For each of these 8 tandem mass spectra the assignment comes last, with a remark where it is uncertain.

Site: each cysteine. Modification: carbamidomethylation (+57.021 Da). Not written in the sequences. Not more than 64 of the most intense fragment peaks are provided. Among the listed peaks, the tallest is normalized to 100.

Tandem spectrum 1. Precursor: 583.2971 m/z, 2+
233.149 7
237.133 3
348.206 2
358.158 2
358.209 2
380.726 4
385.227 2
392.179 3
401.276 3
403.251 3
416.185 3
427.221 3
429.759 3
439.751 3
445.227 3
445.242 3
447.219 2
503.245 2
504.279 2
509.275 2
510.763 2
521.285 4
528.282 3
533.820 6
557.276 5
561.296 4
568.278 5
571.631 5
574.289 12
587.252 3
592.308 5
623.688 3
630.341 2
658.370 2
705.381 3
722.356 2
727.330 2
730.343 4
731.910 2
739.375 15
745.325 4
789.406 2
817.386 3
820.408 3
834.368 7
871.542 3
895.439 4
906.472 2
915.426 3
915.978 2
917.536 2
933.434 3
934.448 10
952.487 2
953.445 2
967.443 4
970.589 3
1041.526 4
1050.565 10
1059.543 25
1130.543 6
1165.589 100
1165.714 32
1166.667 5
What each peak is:
  358.209 y3
  445.242 y4
  592.308 y5
  739.375 y6
  1050.565 y8
  427.221 b3
  574.289 b4
  722.356 y6-NH3
  1165.589 p
Top candidate: DPK[+86.0368]FFSNPK
Estimated confidence: uncertain

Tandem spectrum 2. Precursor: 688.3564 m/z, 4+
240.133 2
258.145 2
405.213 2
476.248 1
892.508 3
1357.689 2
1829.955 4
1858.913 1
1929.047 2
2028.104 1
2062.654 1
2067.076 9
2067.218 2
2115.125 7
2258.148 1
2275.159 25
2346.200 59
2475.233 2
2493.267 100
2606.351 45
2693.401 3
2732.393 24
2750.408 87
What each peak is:
  892.508 y7
  1829.955 y15
  1929.047 y16
  2028.104 y17
  2115.125 y18
  2346.200 y20
  2493.267 y21
  2606.351 y22
  2693.401 y23
  258.145 b3
  405.213 b4
  476.248 b5
  1858.913 b17
  2275.159 b20
  2258.148 y19-NH3
  2475.233 y21-H2O
  240.133 b3-H2O
  2750.408 p
Top candidate: GSLFACSVVHEGLHNHLTTK[+86.0368]TISR
Estimated confidence: outside chance

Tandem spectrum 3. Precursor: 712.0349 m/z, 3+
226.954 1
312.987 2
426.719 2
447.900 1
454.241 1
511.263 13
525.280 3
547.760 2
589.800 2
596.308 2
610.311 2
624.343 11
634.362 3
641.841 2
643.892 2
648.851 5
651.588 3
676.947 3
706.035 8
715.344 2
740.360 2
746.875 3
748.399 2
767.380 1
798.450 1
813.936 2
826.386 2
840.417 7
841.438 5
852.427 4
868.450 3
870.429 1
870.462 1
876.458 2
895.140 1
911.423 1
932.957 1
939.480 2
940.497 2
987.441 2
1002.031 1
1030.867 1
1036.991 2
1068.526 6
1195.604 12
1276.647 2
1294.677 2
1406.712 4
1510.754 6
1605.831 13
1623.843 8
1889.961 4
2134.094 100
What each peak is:
  454.241 y4
  511.263 y5
  624.343 y6
  840.417 y8
  939.480 y9
  1068.526 y10
  641.841 y11^2
  610.311 b6
  852.427 b8
  426.719 b8^2
  1195.604 b10
  1294.677 b11
  1510.754 b13
  1623.843 b14
  876.458 b16^2
  1002.031 y18-NH3^2
  525.280 b9-NH3^2
  589.800 b10-NH3^2
  1276.647 b11-H2O
  1406.712 b12-NH3
  746.875 b13-H2O^2
  1605.831 b14-H2O
  706.035 p-H2O^3
  2134.094 p
Top candidate: NRPGNALEK[+86.0368]EVESIGAHLN
Estimated confidence: probable
Molecular formula: C90H148N28O32 | Intensity explained: 78% | Bonds covered: 9 of 18 | Protein: Cytochrome b-c1 complex subunit 1, mitochondrial (Uqcrc1, Q9CZ13) | Species: Mus musculus | Residues whose order the peaks leave open: N1-A6, L7-E8, E12-S13, H17-N19

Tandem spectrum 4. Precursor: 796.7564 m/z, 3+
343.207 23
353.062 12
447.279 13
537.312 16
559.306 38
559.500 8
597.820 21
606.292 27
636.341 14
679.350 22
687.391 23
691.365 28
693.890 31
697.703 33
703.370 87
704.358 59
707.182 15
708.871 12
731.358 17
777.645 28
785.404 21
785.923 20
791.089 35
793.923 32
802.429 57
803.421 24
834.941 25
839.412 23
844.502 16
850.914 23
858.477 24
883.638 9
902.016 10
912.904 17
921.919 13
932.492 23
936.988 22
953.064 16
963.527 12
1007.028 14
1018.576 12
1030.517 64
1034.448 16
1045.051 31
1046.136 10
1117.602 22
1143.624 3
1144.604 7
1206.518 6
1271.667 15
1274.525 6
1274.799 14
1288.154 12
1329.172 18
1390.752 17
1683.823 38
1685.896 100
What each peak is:
  703.370 y6
  802.429 y7
  1117.602 y9
  559.306 y9^2
  1045.051 y17^2
  1030.517 b8
  1271.667 b10
  636.341 b10^2
  793.923 b12^2
  1685.896 b13
  1007.028 b16^2
  785.404 y7-NH3
  834.941 b13-NH3^2
  791.089 p-NH3^3
Top candidate: IWPHVYSFLQTK[+86.0368]VPETTQK
Estimated confidence: uncertain

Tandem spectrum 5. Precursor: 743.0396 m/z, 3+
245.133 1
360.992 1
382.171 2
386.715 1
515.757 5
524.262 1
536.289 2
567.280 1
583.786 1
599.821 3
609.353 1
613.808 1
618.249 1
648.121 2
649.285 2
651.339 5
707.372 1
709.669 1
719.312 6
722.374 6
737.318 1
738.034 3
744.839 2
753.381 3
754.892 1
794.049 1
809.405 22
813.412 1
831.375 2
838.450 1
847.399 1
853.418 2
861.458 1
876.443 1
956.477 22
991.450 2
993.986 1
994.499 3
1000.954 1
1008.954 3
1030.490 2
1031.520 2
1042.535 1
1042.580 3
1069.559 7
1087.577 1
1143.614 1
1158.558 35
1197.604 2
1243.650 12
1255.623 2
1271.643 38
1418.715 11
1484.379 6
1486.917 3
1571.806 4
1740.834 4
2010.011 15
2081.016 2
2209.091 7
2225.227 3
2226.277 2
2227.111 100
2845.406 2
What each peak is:
  651.339 y5
  722.374 y6
  809.405 y7
  956.477 y8
  1069.559 y9
  1197.604 y10
  754.892 y12^2
  382.171 b3
  719.312 b6
  1030.490 b8
  515.757 b8^2
  1158.558 b9
  1271.643 b10
  1418.715 b11
  753.381 b12^2
  853.418 b14^2
  2081.016 b17
  1243.650 a10
  2227.111 p
Top candidate: AFYEHAPK[+86.0368]QIFSAEFEVK
Estimated confidence: probable
Molecular formula: C106H151N23O30 | Intensity explained: 73% | Bonds covered: 10 of 17 | Protein: Complement C3 (C3, P01027) | Species: Mus musculus | Residues whose order the peaks leave open: A1-Y3, E4-A6, P7-K8, F15-V17

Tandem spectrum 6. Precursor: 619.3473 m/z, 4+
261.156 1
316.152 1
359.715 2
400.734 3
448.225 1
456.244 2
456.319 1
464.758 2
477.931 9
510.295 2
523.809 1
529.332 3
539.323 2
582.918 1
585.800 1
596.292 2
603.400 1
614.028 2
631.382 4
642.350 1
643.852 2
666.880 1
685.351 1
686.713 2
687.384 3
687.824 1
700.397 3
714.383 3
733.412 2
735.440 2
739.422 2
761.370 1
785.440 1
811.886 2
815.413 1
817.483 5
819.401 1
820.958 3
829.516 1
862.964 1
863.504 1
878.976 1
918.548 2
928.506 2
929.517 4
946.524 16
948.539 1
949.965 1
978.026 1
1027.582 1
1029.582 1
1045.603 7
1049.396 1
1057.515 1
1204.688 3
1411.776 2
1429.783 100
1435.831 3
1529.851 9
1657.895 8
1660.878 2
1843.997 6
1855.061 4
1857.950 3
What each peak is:
  666.880 y11^2
  1429.783 y12
  510.295 y13^3
  1657.895 y14
  878.976 y15^2
  1843.997 y16
  1029.582 y17^2
  686.713 y17^3
  261.156 b2
  631.382 b5
  359.715 b6^2
  817.483 b7
  946.524 b8
  1045.603 b9
  1411.776 y12-H2O
  700.397 b6-H2O
  400.734 b7-NH3^2
  928.506 b8-H2O
  464.758 b8-H2O^2
  1027.582 b9-H2O
  316.152 internal SVE
Top candidate: FIGVK[+86.0368]SVEVPEELQVHSHLLK
Estimated confidence: uncertain

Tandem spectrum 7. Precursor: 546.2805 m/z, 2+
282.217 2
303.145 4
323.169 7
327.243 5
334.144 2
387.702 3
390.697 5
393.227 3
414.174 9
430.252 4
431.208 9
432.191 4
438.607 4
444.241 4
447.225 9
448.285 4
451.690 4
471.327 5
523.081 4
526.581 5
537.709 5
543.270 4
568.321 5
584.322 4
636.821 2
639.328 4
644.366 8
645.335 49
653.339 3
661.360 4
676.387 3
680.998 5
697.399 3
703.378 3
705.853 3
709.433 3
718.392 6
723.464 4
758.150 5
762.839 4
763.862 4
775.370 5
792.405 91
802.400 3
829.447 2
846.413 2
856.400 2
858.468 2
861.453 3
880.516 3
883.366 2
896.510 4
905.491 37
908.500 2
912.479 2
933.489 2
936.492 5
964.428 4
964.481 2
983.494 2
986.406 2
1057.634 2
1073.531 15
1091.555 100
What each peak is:
  303.145 y2
  431.208 y3
  645.335 y4
  323.169 y4^2
  792.405 y5
  905.491 y6
  447.225 b4
  661.360 b5
  936.492 b7
  414.174 y3-NH3
  775.370 y5-NH3
  1091.555 p
Top candidate: DAIFK[+86.0368]QFH
Estimated confidence: probable
Molecular formula: C52H74N12O14 | Intensity explained: 63% | Bonds covered: 6 of 7 | Protein: Pterin-4-alpha-carbinolamine dehydratase (Pcbd1, P61458) | Species: Mus musculus | Residues whose order the peaks leave open: D1-A2

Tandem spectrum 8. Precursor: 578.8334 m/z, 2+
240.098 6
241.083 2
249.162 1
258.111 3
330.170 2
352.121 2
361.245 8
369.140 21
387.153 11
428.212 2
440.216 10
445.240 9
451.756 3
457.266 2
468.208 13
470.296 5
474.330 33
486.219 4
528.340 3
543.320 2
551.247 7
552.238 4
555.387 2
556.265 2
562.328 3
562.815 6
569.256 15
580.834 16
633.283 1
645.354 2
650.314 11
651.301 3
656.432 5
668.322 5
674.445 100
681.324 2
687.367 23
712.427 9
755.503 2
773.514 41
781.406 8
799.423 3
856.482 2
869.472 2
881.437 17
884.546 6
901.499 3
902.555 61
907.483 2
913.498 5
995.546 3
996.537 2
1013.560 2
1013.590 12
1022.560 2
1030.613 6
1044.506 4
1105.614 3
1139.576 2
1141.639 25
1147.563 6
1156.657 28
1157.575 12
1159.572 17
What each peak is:
  445.240 y4
  687.367 y6
  901.499 y7
  543.320 y9^2
  470.296 b4
  712.427 b6
  428.212 y4-NH3
  556.265 y5-H2O
  1156.657 p
Top candidate: AALK[+86.0368]LEPSNK
Estimated confidence: uncertain

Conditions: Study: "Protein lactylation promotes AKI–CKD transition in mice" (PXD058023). The sample was taken from Mus musculus. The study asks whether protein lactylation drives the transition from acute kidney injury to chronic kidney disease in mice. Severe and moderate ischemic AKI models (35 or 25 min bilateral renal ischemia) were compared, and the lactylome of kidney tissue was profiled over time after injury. Digestion of the proteins employed trypsin. The measurements were made on timsTOF Pro. Note that fragments of known charge are reported as if singly charged.